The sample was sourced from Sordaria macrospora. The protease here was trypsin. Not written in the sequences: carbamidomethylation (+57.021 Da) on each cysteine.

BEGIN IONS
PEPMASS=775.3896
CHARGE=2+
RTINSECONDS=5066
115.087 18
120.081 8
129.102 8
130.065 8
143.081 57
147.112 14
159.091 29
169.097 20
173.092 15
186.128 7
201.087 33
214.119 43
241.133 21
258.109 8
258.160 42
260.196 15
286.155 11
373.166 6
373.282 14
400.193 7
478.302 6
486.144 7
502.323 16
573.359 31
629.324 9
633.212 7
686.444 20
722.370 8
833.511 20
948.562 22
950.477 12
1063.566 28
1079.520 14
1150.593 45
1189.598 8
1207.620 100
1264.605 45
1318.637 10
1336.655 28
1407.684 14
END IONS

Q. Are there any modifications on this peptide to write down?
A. Negative.

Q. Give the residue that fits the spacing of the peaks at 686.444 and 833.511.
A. Gap: 147.067 | Match: phenylalanine (F) | Residue mass: 147.068

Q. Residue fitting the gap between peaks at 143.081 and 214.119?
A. gap=71.038; residue=alanine (A); residue mass=71.037

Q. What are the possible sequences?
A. AAAEGSDDFLAELLK
P(correct): 99%

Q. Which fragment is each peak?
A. {"115.087": "a2+", "120.081": "F immonium", "129.102": "y1-H2O+", "143.081": "b2+", "147.112": "y1+", "173.092": "internal-AE-CO", "201.087": "internal-AE", "214.119": "b3+", "258.109": "internal-AEG", "260.196": "y2+", "373.282": "y3+", "502.323": "y4+", "573.359": "y5+", "686.444": "y6+", "833.511": "y7+", "1063.566": "y9+", "1150.593": "y10+", "1189.598": "y11-H2O+", "1207.620": "y11+", "1336.655": "y12+"}

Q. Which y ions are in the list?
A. y1, y2, y3, y4, y5, y6, y7, y9, y10, y11 and y12.